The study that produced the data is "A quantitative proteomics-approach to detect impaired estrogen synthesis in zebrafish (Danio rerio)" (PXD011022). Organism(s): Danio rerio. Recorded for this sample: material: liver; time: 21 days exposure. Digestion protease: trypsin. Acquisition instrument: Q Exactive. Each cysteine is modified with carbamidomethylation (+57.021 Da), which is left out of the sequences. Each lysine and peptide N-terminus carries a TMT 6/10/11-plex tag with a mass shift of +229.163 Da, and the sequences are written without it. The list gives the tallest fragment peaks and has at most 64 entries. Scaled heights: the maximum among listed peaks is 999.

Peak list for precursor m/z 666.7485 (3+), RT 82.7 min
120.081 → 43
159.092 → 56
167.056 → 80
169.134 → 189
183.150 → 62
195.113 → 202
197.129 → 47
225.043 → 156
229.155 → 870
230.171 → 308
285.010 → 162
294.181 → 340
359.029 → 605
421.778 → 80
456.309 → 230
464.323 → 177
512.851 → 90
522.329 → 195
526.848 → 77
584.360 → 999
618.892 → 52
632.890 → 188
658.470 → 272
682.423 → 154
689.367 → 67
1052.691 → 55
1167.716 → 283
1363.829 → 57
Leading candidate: AKPSPIDPVIPPVPL (confidence 0.99)
Modified residues: only the fixed ones | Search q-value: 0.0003 | From protein: Pyruvate carboxylase (pcxa, A0A0R4IFJ4) | Protein positions: 522-536 | Taxon: Danio rerio | Peptide ends: one end was not made by the enzyme | Order not shown by the fragments: A1-K2, P3-S4, P5-I6, P11-V13, P14-L15
Ion assignments: [(169.134, "int(PV-CO)"), (195.113, "int(PP)"), (197.129, "int(PV)"), (229.155, "y2"), (230.171, "tag ion"), (294.181, "int(PPV)"), (421.778, "b4 2+"), (522.329, "y5"), (526.848, "b6 2+"), (584.360, "b7 2+"), (632.890, "b8 2+"), (658.470, "b2"), (682.423, "b9 2+"), (1052.691, "b6"), (1167.716, "b7"), (1363.829, "b9")]